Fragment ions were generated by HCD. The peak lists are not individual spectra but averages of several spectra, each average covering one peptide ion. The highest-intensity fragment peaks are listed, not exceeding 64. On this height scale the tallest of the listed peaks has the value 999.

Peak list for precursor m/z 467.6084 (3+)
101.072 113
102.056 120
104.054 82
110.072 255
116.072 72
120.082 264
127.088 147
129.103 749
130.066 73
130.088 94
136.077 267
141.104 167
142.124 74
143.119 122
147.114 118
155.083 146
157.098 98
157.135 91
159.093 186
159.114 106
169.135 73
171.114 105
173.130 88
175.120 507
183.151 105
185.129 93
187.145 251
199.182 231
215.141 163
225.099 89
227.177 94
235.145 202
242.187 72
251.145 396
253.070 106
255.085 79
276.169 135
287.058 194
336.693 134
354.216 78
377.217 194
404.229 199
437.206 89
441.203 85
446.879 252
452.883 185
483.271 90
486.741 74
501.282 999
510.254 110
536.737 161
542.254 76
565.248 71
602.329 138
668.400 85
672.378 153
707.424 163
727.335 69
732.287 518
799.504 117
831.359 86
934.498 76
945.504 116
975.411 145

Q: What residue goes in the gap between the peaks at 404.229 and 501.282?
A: The gap equals 97.053 and corresponds to proline (P), which has a residue mass of 97.053.

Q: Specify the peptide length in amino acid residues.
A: It has 12 residues.

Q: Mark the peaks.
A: 501.282 [y4], 175.120 [y1], 251.145 [y4^2+], 187.145 [a2], 404.229 [y3], 215.141 [b2], 602.329 [y5], 102.056 [E immonium], 799.504 [b7], 945.504 [y8], 101.072 [Q immonium], 483.271 [y4-H2O], 668.400 [b6-H2O]

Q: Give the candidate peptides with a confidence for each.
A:
  LTLKTELTPTQR (confidence 0.99)

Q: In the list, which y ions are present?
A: y1, y3, y4, y5 and y8.